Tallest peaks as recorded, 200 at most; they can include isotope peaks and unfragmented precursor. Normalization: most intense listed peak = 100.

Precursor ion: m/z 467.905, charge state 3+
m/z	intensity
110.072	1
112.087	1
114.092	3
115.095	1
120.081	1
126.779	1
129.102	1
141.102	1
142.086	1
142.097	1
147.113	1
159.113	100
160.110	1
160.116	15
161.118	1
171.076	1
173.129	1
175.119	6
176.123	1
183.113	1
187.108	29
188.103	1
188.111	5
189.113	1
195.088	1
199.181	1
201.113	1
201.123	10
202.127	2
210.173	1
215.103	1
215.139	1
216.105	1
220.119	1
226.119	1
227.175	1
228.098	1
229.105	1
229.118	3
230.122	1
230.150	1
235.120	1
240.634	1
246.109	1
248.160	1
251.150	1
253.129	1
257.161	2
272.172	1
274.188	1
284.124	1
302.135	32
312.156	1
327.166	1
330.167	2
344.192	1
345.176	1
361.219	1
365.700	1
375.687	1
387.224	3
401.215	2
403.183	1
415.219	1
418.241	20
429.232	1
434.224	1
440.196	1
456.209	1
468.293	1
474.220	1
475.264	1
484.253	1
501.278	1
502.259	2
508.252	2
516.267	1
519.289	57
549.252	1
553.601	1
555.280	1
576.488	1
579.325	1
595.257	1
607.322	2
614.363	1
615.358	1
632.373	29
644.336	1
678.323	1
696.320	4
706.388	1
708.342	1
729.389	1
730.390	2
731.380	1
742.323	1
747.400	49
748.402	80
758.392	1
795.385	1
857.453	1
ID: IHQEVVFDDATK
How sure: 80%
Observed mass: 1400.693 Da
Matched peaks: 110.072 -> immonium H, 120.081 -> immonium F, 129.102 -> y1-H2O, 147.113 -> y1, 230.150 -> y2-H2O, 248.160 -> y2, 251.150 -> b2, 434.224 -> y4, 508.252 -> b4, 549.252 -> y5, 579.325 -> a5, 607.322 -> b5, 696.320 -> y6, 706.388 -> b6, 795.385 -> y7

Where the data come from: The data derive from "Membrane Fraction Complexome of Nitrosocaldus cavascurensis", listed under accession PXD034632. The sample derives from Candidatus Nitrosocaldus cavascurensis. Conditions of this sample: material: cell membrane fraction; medium: freshwater medium with 1 mM ammonium chloride and 1 mM pyruvate; setting: bioreactor batch culture at 68 °C, pH 7.0; extract: n-dodecyl-beta-D-maltoside solubilized membrane proteins, blue-native PAGE gel bands. Proteins were proteolysed with trypsin. Mass spectrometer used: Q Exactive HF. Where isotope peaks gave a fragment's charge, it was converted to its singly charged m/z.